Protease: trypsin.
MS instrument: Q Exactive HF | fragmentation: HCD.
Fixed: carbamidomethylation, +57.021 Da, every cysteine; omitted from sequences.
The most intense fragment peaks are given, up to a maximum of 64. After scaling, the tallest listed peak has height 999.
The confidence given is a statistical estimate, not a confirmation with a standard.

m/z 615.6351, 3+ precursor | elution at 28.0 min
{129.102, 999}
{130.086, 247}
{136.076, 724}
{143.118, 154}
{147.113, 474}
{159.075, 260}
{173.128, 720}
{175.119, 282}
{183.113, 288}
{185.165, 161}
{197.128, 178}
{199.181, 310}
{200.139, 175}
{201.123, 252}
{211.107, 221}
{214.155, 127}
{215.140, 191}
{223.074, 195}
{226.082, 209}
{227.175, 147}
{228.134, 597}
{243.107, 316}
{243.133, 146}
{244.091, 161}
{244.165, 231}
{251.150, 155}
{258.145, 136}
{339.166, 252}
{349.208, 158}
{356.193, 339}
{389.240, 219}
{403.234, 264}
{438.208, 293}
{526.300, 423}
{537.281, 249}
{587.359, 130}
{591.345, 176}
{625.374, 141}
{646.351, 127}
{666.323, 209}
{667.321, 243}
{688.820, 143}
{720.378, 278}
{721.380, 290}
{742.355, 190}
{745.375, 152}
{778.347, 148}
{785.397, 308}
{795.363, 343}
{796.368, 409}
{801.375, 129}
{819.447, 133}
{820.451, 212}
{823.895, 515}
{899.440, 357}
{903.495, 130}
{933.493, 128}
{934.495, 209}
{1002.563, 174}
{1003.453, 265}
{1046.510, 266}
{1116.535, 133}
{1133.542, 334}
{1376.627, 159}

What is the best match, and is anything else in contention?
* INQLNESFNCVHLEK (0.99)

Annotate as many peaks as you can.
{"129.102": "y1-H2O", "228.134": "b2", "147.113": "y1", "526.300": "y4", "899.440": "y7", "356.193": "b3", "1133.542": "y9", "785.397": "y6", "1046.510": "y8", "339.166": "b3-NH3", "130.086": "y1-NH3", "211.107": "b2-NH3", "389.240": "y3", "200.139": "a2", "1376.627": "y11", "688.820": "y11++", "258.145": "y2-H2O"}
Another precursor seems to contribute: HTQAVEELNVELETTK (3+, m/z 614.31): y3 349.208, b4 438.208, b5 537.281, b6 666.323, y6 720.378, b7 795.363, y7 819.447, y8 933.493